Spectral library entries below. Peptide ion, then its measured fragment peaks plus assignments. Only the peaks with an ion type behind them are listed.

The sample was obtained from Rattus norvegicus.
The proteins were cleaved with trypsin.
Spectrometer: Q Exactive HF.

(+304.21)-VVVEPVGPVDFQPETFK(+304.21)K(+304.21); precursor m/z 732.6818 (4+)
> 120.081 [55] = imm. F
> 254.150 [15] = internal PVG
> 305.215 [38] = tag ion
> 312.155 [17] = internal PVD
> 369.177 [14] = internal GPVD
> 376.288 [11] = a1
> 404.283 [40] = b1
> 451.320 [100] = y1
> 503.353 [43] = b2
> 602.420 [43] = b3
> 828.516 [8] = b5
> 883.621 [10] = y2
> 927.583 [19] = b6
> 984.606 [12] = b7
> 1030.691 [7] = y3
> 1131.738 [13] = y4
> 1357.835 [77] = y6
> 1468.875 [9] = y7-NH3
Confidence: 99%

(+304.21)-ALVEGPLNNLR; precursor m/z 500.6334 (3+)
> 155.081 [8] = internal GP
> 158.092 [2] = y1-NH3
> 169.061 [2] = internal EG-H2O
> 175.119 [11] = y1
> 183.149 [9] = internal PL-CO
> 187.071 [1] = internal EG
> 201.123 [3] = internal VE-CO
> 211.144 [3] = internal PL
> 228.134 [2] = internal LN
> 229.093 [2] = internal NN
> 229.118 [3] = internal VE
> 271.175 [2] = y2-NH3
> 288.203 [4] = y2
> 305.214 [6] = tag ion
> 325.187 [2] = internal PLN
> 342.177 [3] = internal LNN
> 348.257 [7] = a1
> 376.251 [52] = b1
> 385.219 [3] = y3-NH3
> 402.246 [8] = y3
> 439.230 [2] = internal PLNN
> 461.341 [9] = a2
> 489.336 [100] = b2
> 516.289 [37] = y4
> 560.409 [7] = a3
> 588.404 [48] = b3
> 612.346 [3] = y5-NH3
> 629.373 [35] = y5
> 689.452 [2] = a4
> 709.399 [5] = y6-NH3
> 717.447 [11] = b4
> 726.425 [47] = y6
> 756.458 [2] = b5-H2O
> 766.421 [5] = y7-NH3
> 774.468 [14] = b5
> 783.447 [49] = y7
> 894.476 [12] = y8-H2O
> 912.489 [24] = y8
Confidence: 99%